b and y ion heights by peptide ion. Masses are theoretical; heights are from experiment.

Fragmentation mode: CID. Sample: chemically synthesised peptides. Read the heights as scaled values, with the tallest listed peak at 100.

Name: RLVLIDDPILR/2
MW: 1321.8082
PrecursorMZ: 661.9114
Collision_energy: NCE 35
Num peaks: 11
482.345 1 b4
498.340 100 y4
595.429 3 b5
613.367 14 y5
710.456 22 b6
728.394 2 y6
825.483 97 b7
841.478 2 y7
1035.620 2 b9
1148.704 3 b10
1166.714 1 y10

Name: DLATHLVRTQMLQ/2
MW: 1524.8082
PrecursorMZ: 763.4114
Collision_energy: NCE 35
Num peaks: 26
260.160 3 y2
300.155 1 b3
391.201 3 y3
401.203 2 b4
494.784 2 y8^2+
538.262 8 b5
563.313 11 y9^2+
568.315 30 b10^2+
613.837 10 y10^2+
620.307 5 y5
633.835 80 b11^2+
649.356 6 y11^2+
651.346 20 b6
690.377 100 b12^2+
705.898 18 y12^2+
750.414 9 b7
776.408 26 y6
875.477 35 y7
906.516 10 b8
988.561 26 y8
1007.563 5 b9
1125.620 13 y9
1135.622 10 b10
1226.667 3 y10
1266.662 12 b11
1379.746 10 b12

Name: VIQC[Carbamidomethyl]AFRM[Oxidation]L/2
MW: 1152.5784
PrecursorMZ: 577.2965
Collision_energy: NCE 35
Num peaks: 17
213.160 10 b2
279.137 12 y2
341.218 14 b3
407.191 1 y6^2+
435.238 37 y3
438.231 8 b7^2+
471.220 80 y7^2+
501.249 8 b4
511.749 100 b8^2+
527.762 9 y8^2+
582.307 10 y4
653.344 19 y5
719.354 16 b6
813.375 44 y6
875.456 21 b7
941.433 32 y7
1022.491 5 b8

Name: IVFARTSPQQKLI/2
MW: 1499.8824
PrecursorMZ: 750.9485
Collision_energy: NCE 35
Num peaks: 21
373.281 4 y3
501.340 2 y4
564.812 8 b10^2+
571.338 1 y10^2+
587.366 8 b5
629.398 8 y5
644.872 16 y11^2+
685.401 100 b12^2+
688.414 6 b6
694.406 17 y12^2+
726.451 12 y6
775.446 35 b7
813.483 2 y7
872.499 1 b8
914.531 3 y8
1000.557 17 b9
1070.632 2 y9
1128.616 29 b10
1141.669 3 y10
1256.711 6 b11
1288.737 3 y11

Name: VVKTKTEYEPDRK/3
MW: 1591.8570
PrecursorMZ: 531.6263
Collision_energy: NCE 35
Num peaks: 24
199.144 4 b2
258.150 4 y4^2+
303.214 7 y2
393.740 2 b7^2+
404.203 5 y6^2+
418.241 1 y3
428.287 2 b4
468.725 1 y7^2+
475.271 3 b8^2+
515.294 27 y4
519.249 14 y8^2+
539.793 1 b9^2+
556.382 1 b5
583.296 4 y9^2+
588.319 3 b10^2+
633.820 16 y10^2+
644.336 5 y5
645.832 9 b11^2+
697.867 100 y11^2+
723.883 8 b12^2+
747.402 10 y12^2+
786.472 2 b7
807.400 3 y6
1078.578 1 b9

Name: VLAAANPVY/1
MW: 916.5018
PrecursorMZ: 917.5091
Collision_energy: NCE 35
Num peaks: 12
284.197 2 b3
355.234 5 b4
378.202 37 y3
426.271 10 b5
492.245 45 y4
540.314 97 b6
563.282 6 y5
634.320 15 y6
637.367 15 b7
705.357 37 y7
736.435 100 b8
818.441 3 y8

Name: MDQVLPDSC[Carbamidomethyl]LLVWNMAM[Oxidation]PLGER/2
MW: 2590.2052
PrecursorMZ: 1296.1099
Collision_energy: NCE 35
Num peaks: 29
474.267 3 y4
571.320 43 y5
587.286 13 b5
718.355 10 y6
773.399 1 y13^2+
789.392 11 y7
886.398 2 b8
920.433 13 y8
1002.971 26 y17^2+
1034.476 32 y9
1046.428 4 b9
1059.513 24 y18^2+
1109.047 3 y19^2+
1159.512 10 b10
1173.076 4 y20^2+
1220.555 100 y10
1230.590 1 y21^2+
1272.596 18 b11
1319.624 24 y11
1371.665 35 b12
1432.708 12 y12
1545.792 6 y13
1557.744 16 b13
1671.787 4 b14
1705.822 5 y14
1792.854 7 y15
1802.827 5 b15
1873.865 6 b16
1907.881 2 y16

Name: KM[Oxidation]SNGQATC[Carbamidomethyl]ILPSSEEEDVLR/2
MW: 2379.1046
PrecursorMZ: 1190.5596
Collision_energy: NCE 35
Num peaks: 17
387.271 4 y3
502.298 2 y4
631.341 4 y5
760.384 7 y6
976.458 4 y8
1063.490 4 y9
1107.492 9 b10
1126.512 13 y20^2+
1160.543 100 y10
1220.576 22 b11
1273.627 27 y11
1386.711 7 y12
1546.742 11 y13
1647.789 11 y14
1718.827 9 y15
1903.907 4 y17
1993.848 4 b18

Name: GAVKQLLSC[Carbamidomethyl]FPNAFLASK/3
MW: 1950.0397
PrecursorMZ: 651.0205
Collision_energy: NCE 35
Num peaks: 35
234.145 4 y2
305.182 5 y3
356.229 6 b4
399.248 4 b8^2+
418.266 5 y4
424.237 63 y8^2+
479.263 8 b9^2+
484.288 4 b5
497.771 26 y9^2+
552.797 38 b10^2+
565.334 8 y5
577.787 8 y10^2+
597.372 9 b6
601.324 3 b11^2+
621.303 22 y11^2+
636.372 4 y6
677.845 5 y12^2+
693.864 8 b13^2+
710.456 24 b7
734.387 2 y13^2+
750.414 7 y7
767.398 5 b14^2+
797.488 9 b8
798.416 6 y14^2+
823.940 11 b15^2+
847.467 100 y8
859.458 15 b16^2+
862.464 4 y15^2+
902.974 5 b17^2+
911.998 3 y16^2+
957.519 13 b9
994.536 14 y9
1104.587 18 b10
1154.566 3 y10
1241.598 3 y11

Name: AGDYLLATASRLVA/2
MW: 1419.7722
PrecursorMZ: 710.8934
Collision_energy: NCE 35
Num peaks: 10
458.309 1 y4
545.341 2 y5
560.293 18 b11^2+
616.835 50 b12^2+
633.324 2 b6
666.370 100 b13^2+
788.462 1 y8
876.446 1 b9
1119.579 8 b11
1232.663 13 b12

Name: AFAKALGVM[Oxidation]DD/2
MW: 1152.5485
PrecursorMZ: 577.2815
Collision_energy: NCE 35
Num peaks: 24
219.113 9 b2
245.145 3 b5^2+
249.072 11 y2
290.150 5 b3
301.687 1 b6^2+
379.732 2 b8^2+
396.107 55 y3
418.245 7 b4
453.249 10 b9^2+
468.229 9 y9^2+
489.282 12 b5
495.176 12 y4
510.763 39 b10^2+
541.763 14 y10^2+
552.197 93 y5
602.366 100 b6
659.388 13 b7
665.281 13 y6
736.318 13 y7
758.456 66 b8
864.413 13 y8
905.491 28 b9
935.450 32 y9
1020.518 2 b10